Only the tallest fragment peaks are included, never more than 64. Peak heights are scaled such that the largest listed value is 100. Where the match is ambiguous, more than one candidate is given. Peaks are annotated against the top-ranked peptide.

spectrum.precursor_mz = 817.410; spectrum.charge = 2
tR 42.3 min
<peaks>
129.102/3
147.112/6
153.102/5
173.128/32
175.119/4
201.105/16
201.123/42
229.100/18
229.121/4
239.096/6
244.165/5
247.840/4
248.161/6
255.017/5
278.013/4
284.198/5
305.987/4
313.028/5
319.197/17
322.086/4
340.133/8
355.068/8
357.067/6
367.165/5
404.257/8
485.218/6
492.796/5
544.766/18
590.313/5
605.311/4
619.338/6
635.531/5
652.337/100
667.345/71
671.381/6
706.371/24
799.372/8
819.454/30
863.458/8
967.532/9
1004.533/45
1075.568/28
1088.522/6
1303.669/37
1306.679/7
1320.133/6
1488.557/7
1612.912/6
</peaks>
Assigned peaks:
| m/z | ion |
|---|---|
| 147.112 | y1 |
| 248.161 | y2 |
| 319.197 | y3 |
| 619.338 | y6 |
| 706.371 | y7 |
| 819.454 | y8 |
| 1004.533 | y10 |
| 1075.568 | y11 |
| 1303.669 | y13 |
| 652.337 | y13++ |
| 201.123 | b2 |
| 129.102 | y1-H2O |
| 173.128 | a2 |
| 201.105 | int. PM-CO |
| 229.100 | int. PM |
| 485.218 | int. PMAGQ |
ID: SLEPMAGQLSNSVATK as its M+1 isotope, probability 90%
Molecular formula: C68H117N19O25S; Share of listed intensity explained: 62%; Bond coverage: 10 of 15; Precursor neutral mass: 1632.805 Da (M+1 peak); Order not shown by the fragments: S1-L2, P4-M5, G7-Q8, N11-V13

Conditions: Taxon: Homo sapiens. For digestion, trypsin was used. Dissociation method: HCD.